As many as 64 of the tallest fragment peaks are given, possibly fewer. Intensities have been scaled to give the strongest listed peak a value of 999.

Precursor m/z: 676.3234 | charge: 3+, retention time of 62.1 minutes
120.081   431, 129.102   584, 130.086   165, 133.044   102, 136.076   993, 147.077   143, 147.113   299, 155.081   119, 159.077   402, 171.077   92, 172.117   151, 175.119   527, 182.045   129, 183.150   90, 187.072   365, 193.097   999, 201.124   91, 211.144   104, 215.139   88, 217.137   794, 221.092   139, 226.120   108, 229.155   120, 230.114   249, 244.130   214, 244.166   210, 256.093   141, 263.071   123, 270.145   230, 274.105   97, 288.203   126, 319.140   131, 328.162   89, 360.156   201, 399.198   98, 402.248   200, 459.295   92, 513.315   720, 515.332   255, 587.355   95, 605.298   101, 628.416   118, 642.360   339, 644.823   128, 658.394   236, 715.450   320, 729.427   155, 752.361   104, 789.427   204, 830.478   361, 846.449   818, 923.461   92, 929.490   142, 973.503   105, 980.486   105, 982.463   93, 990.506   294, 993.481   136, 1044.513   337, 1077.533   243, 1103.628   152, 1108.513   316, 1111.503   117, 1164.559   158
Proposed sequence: GYGFVHYETDEAAQQAIK
P(correct): 90%
Runners-up: nothing close
Monoisotopic mass: 2025.9432 Da | Observed mass: 2025.948 Da | Order not fixed by the main ion series: G1-Y2, G3-V5, H6-T9, D10-E11, Q15-I17
Annotation: 147.113: y(1); 459.295: y(4); 587.355: y(5); 658.394: y(6); 729.427: y(7); 973.503: y(9); 752.361: y(13)^2+; 221.092: b(2); 129.102: y(1)-H2O; 130.086: y(1)-NH3; 193.097: a(2); 328.162: int AQQ; 399.198: int AAQQ; 120.081: Imm-F; 136.076: Imm-Y

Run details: The sample is from Sporothrix sp. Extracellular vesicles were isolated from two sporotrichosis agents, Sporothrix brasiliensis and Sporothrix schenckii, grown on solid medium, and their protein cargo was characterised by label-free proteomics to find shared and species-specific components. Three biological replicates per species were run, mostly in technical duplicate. Proteolysis was carried out with trypsin. Fragmentation: HCD; instrument: Orbitrap Exploris 480.